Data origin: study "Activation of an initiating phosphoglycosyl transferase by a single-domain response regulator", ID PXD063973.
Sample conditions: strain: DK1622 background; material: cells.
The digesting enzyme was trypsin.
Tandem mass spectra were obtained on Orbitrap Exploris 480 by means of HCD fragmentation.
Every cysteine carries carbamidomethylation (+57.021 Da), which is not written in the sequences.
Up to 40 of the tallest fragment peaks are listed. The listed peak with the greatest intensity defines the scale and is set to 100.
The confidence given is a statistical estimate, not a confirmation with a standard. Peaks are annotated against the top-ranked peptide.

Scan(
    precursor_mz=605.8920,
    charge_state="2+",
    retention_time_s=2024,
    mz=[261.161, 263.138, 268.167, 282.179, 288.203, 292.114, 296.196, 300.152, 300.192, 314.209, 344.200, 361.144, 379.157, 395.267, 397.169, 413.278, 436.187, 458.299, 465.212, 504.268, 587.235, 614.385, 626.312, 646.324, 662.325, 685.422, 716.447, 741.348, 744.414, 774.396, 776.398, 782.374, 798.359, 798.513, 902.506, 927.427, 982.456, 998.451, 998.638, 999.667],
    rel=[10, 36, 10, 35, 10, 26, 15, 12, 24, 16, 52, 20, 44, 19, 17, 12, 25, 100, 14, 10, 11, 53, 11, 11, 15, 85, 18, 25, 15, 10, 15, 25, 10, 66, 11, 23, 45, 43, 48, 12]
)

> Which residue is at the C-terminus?
That is lysine (K).

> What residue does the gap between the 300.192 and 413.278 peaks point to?
Here the gap is 113.086, a match for leucine or isoleucine (L/I) with its residue mass of 113.084.

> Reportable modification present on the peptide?
No, nothing to report.

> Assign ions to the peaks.
282.179 [b3-H2O], 296.196 [int. LSL-H2O], 300.192 [b3], 314.209 [int. LSL], 395.267 [b4-H2O], 413.278 [b4], 458.299 [y4], 614.385 [y6], 685.422 [y7], 798.513 [y8], 998.638 [y10]

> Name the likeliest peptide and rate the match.
VLSLLAGVPLTK
Confidence: high

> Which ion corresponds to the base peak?
That's y4 at m/z 458.299, in other words the last 4 residues (PLTK), charge 1+.